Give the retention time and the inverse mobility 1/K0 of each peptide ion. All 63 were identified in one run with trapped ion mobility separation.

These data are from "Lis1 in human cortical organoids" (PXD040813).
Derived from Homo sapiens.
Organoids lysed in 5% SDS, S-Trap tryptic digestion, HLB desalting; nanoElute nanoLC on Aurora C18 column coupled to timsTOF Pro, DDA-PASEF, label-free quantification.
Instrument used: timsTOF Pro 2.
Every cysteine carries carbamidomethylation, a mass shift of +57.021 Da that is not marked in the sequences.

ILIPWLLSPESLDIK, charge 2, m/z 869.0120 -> 1/K0 1.049, RT 101.7 min
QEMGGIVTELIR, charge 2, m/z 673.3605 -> 1/K0 0.932, RT 62.5 min
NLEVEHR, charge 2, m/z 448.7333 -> 1/K0 0.751, RT 4.3 min
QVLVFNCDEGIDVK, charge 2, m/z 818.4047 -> 1/K0 1.024, RT 48.6 min
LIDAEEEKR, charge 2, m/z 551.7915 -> 1/K0 0.871, RT 8.9 min
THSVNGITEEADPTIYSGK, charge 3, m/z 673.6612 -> 1/K0 0.838, RT 36.9 min
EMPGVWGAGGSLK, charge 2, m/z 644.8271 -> 1/K0 0.906, RT 47.9 min
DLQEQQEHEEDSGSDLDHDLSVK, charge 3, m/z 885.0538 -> 1/K0 1.000, RT 35.9 min
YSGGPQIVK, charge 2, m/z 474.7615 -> 1/K0 0.772, RT 17.1 min
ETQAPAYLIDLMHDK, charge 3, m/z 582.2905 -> 1/K0 0.856, RT 61.0 min
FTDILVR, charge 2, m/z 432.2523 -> 1/K0 0.762, RT 40.9 min
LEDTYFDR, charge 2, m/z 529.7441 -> 1/K0 0.837, RT 31.5 min
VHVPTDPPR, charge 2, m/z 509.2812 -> 1/K0 0.817, RT 14.8 min
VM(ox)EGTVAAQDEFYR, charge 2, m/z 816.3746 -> 1/K0 0.995, RT 36.3 min
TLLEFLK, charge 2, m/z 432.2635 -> 1/K0 0.762, RT 59.4 min
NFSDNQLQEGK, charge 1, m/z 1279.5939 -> 1/K0 1.522, RT 18.8 min
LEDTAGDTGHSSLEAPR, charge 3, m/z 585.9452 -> 1/K0 0.837, RT 20.7 min
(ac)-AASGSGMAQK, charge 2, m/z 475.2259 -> 1/K0 0.818, RT 10.0 min
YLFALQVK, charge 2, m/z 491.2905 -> 1/K0 0.813, RT 55.3 min
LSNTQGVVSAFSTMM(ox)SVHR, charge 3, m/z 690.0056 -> 1/K0 0.917, RT 51.0 min
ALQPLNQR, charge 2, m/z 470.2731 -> 1/K0 0.793, RT 15.0 min
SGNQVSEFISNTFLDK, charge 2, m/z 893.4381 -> 1/K0 1.076, RT 69.3 min
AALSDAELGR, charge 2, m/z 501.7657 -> 1/K0 0.806, RT 24.4 min
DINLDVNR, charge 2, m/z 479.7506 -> 1/K0 0.795, RT 19.3 min
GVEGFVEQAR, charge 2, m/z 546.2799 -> 1/K0 0.839, RT 31.7 min
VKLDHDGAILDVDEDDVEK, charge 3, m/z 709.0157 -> 1/K0 0.873, RT 45.3 min
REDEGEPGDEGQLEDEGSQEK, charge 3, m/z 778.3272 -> 1/K0 0.848, RT 19.6 min
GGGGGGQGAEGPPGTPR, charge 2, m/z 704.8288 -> 1/K0 0.913, RT 10.3 min
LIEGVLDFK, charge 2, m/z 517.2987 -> 1/K0 0.817, RT 58.0 min
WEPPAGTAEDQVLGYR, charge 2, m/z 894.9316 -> 1/K0 1.044, RT 54.0 min
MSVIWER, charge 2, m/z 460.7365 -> 1/K0 0.776, RT 40.0 min
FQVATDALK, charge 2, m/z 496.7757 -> 1/K0 0.825, RT 35.3 min
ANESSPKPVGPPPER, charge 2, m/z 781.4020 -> 1/K0 0.970, RT 11.9 min
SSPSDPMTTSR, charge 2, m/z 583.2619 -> 1/K0 0.836, RT 12.7 min
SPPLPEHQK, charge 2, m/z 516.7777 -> 1/K0 0.844, RT 7.0 min
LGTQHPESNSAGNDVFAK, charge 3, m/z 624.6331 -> 1/K0 0.801, RT 21.4 min
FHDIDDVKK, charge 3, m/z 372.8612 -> 1/K0 0.656, RT 10.0 min
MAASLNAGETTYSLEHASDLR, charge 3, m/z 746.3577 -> 1/K0 0.966, RT 50.1 min
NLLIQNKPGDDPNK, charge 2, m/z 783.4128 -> 1/K0 1.016, RT 21.5 min
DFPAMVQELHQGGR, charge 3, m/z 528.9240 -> 1/K0 0.767, RT 49.2 min
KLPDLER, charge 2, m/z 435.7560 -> 1/K0 0.768, RT 16.5 min
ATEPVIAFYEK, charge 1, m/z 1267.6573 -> 1/K0 1.535, RT 48.6 min
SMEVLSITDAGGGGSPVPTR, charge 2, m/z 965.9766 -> 1/K0 1.104, RT 56.5 min
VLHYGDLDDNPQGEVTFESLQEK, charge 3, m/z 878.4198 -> 1/K0 0.941, RT 56.8 min
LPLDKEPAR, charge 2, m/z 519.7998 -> 1/K0 0.838, RT 14.2 min
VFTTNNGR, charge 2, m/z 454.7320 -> 1/K0 0.745, RT 6.8 min
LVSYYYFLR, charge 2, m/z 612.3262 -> 1/K0 0.902, RT 62.5 min
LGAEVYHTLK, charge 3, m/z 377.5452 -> 1/K0 0.708, RT 24.5 min
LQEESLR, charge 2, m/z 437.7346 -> 1/K0 0.759, RT 11.6 min
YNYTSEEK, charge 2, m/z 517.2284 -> 1/K0 0.816, RT 8.8 min
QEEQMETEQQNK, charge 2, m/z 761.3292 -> 1/K0 0.939, RT 6.7 min
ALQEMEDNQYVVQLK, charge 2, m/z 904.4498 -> 1/K0 1.087, RT 52.0 min
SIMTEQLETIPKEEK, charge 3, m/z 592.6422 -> 1/K0 0.855, RT 42.6 min
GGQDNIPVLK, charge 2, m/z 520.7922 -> 1/K0 0.827, RT 31.6 min
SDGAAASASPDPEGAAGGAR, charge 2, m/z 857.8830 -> 1/K0 0.996, RT 17.9 min
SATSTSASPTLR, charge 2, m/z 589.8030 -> 1/K0 0.842, RT 12.2 min
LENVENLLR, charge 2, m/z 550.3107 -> 1/K0 0.855, RT 38.3 min
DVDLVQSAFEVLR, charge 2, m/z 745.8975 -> 1/K0 0.969, RT 84.5 min
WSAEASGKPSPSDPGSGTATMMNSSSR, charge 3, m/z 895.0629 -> 1/K0 0.941, RT 33.1 min
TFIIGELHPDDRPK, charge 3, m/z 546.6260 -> 1/K0 0.833, RT 41.1 min
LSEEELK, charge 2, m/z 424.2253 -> 1/K0 0.770, RT 14.6 min
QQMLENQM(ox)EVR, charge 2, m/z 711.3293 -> 1/K0 0.926, RT 18.8 min
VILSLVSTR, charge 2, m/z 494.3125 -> 1/K0 0.820, RT 46.8 min